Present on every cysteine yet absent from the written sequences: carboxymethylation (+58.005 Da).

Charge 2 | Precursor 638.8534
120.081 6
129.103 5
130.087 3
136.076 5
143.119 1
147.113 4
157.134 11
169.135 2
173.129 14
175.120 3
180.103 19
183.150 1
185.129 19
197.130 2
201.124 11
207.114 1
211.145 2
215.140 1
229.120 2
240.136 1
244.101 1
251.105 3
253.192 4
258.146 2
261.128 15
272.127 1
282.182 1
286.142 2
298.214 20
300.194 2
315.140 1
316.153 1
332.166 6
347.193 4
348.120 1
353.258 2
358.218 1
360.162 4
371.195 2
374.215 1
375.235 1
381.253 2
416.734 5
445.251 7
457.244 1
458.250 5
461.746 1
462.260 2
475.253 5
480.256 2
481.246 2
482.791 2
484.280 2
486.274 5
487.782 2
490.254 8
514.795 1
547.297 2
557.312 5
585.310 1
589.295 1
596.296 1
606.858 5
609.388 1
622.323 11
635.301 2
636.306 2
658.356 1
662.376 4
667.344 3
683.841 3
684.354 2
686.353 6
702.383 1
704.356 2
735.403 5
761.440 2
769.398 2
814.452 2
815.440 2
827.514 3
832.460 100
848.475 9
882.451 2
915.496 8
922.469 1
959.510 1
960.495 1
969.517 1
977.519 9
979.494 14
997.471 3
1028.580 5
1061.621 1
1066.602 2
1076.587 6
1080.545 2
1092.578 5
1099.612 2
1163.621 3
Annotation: nothing assigned
Peptide: no confident match

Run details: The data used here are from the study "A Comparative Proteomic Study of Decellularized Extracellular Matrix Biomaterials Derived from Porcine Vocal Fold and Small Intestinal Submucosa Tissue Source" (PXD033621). In terms of species, the sample is from Sus scrofa. Digestion was done with trypsin. Tandem mass spectra were obtained on Orbitrap Fusion.